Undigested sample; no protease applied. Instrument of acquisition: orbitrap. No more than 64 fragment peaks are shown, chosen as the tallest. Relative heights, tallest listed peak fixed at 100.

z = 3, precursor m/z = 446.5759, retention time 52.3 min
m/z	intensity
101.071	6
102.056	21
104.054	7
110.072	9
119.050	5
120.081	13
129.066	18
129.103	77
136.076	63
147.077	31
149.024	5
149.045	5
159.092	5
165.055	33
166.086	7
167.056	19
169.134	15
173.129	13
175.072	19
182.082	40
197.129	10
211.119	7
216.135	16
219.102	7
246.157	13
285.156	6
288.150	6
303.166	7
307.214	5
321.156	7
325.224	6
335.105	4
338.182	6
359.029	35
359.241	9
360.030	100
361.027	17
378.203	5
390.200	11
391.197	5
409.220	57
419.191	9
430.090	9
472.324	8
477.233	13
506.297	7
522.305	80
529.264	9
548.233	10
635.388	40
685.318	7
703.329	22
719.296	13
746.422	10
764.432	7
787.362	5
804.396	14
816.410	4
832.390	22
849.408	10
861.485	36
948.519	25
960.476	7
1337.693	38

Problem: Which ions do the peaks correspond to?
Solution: 182.082: y1, 338.182: y2, 409.220: y3, 522.305: y4, 635.388: y5, 764.432: y6, 861.485: y7, 948.519: y8, 175.072: b2, 390.200: b4, 477.233: b5, 703.329: b7, 816.410: b8, 321.156: y2-NH3, 746.422: y6-H2O, 685.318: b7-H2O, 147.077: a2, 216.135: internal SK, 285.156: internal SSK-H2O, 303.166: internal SSK, 102.056: imm E, 136.076: imm Y

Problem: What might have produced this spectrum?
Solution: SSSKSPELLARY [99%]
Probably mixed in: RMMENGIKPVY/3 at m/z 446.56, with 288.150: b2, 378.203: y3, 419.191: b3, 506.297: y4, 548.233: b4, 719.296: b6, 960.476: b8